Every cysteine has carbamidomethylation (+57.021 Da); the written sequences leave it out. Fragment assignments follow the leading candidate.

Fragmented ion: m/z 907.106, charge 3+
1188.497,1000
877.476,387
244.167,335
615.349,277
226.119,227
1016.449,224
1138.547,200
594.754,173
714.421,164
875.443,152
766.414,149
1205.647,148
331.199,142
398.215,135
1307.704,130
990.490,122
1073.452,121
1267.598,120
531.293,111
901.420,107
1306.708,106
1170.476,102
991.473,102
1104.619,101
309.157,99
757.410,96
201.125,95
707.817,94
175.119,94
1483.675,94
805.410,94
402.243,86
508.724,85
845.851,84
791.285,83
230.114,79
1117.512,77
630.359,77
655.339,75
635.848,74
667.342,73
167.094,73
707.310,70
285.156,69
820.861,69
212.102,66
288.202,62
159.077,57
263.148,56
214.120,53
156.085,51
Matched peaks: 244.17 [y2] | 331.20 [y3] | 615.35 [y6] | 714.42 [y7] | 877.48 [y8] | 1104.62 [y10] | 1205.65 [y11] | 1306.71 [y12] | 766.41 [y14++] | 398.22 [b4] | 901.42 [b9] | 1016.45 [b10] | 508.72 [b10++] | 1188.50 [b12] | 594.75 [b12++] | 707.31 [b14++] | 757.41 [y14-H2O++] | 1170.48 [b12-H2O] | 214.12 [a3] | 201.13 [int LS] | 226.12 [int PQ] | 230.11 [int QT] | 285.16 [int GNL] | 707.82 [b14++ isotope] | 1307.70 [y12 isotope]
Proposed sequence: PSGRPGSFDDGDPQTTNLYVGNLSPK [almost certain]
PTMs: none | Explained intensity: 66% | Cleavages seen: 12 of 25 | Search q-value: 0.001 | Observed mass: 2718.296 Da | Termini: one end was not made by the enzyme | Stretches of unproven order: P1-R4, P5-D9, G11-D12, P13-Q14, N17-L18, G21-L23, P25-K26

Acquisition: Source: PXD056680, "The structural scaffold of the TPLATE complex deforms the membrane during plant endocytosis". Sample source (organism): Arabidopsis thaliana. The study determines the structure and flexibility of the plant TPLATE endocytic complex by integrative structural approaches including crosslinking mass spectrometry. Digestion: trypsin.